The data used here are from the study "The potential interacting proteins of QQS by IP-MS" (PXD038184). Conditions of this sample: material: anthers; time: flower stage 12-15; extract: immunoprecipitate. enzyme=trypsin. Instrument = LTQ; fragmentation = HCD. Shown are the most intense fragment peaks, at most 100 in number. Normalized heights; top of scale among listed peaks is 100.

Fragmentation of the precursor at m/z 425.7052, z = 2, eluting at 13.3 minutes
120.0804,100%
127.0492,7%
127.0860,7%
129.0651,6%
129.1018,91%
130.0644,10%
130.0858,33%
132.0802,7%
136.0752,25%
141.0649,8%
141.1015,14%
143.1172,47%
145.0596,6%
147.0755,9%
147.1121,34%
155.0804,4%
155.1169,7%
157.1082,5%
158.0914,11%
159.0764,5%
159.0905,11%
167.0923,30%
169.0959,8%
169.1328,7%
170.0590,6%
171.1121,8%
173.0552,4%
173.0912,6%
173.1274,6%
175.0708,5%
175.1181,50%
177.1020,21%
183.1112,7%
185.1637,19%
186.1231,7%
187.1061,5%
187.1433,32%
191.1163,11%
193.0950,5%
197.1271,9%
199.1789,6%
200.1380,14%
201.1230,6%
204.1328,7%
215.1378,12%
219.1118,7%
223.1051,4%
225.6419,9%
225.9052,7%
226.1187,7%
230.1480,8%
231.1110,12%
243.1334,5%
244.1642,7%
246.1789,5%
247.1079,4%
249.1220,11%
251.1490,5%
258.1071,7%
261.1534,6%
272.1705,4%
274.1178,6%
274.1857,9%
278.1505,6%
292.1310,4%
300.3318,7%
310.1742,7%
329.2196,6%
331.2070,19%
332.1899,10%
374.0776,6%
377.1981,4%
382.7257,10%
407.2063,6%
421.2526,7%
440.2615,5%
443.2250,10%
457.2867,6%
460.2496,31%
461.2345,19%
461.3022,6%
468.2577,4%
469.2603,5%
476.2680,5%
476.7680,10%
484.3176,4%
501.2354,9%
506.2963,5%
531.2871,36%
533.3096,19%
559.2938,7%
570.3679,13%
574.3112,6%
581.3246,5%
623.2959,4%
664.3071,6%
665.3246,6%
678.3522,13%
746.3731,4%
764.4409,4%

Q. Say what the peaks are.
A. y1 +R at 175.1181, y2 +V at 274.1857, y3 +G at 331.2070, y4 +E at 460.2496, y5 +A at 531.2871, y6 +F at 678.3522, b2 +GD at 173.0552, y1-H2O at 157.1082, y1-NH3 at 158.0914, y4-NH3 at 443.2250, a2 at 145.0596, a3 at 292.1310, AEG internal at 258.1071, Imm-F at 120.0804

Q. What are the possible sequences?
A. GDFAEGVR (prob. 0.99)

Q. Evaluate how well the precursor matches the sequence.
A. m/z calculated: 425.7063. Resulting error: -2.6 ppm.